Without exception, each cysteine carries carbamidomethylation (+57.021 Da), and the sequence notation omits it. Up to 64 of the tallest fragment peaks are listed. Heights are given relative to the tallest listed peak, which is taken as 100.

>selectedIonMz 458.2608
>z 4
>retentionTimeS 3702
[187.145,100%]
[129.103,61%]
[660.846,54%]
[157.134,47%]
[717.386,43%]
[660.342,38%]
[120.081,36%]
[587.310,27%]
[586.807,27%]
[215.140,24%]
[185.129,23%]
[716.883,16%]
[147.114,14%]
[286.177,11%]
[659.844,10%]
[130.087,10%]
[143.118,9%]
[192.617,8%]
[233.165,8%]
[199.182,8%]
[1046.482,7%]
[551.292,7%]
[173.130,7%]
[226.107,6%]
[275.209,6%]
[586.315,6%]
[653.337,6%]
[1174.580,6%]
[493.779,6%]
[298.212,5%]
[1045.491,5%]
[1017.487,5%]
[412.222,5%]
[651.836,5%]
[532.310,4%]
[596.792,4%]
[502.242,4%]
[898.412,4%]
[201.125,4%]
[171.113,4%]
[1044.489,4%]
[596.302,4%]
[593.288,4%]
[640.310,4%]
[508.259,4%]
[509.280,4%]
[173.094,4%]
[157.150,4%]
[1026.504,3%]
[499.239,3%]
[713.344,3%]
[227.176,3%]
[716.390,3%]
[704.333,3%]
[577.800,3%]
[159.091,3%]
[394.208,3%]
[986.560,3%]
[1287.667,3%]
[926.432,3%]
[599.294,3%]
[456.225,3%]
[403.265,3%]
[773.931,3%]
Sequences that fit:
1. TLALLFADRPAEEGAKK [almost certain]
PTMs: none | Elemental formula: C82H136N22O25 | Calculated monoisotopic mass: 1829.0047 Da | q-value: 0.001
Fragment assignments:
147.11 → y1
275.21 → y2
403.27 → y4
532.31 → y5
586.32 → y11++
659.84 → y12++
716.39 → y13++
215.14 → b2
286.18 → b3
129.10 → y1-H2O
130.09 → y1-NH3
577.80 → y11-NH3++
187.15 → a2
298.21 → int. LAL
120.08 → F immonium

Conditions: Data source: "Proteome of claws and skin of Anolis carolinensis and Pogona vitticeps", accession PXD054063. The study's record names Anolis carolinensis and Pogona vitticeps. Conditions of this sample: material: back skin. The proteins were cleaved with trypsin. Spectra were acquired by HCD fragmentation; the instrument was Orbitrap Exploris 480.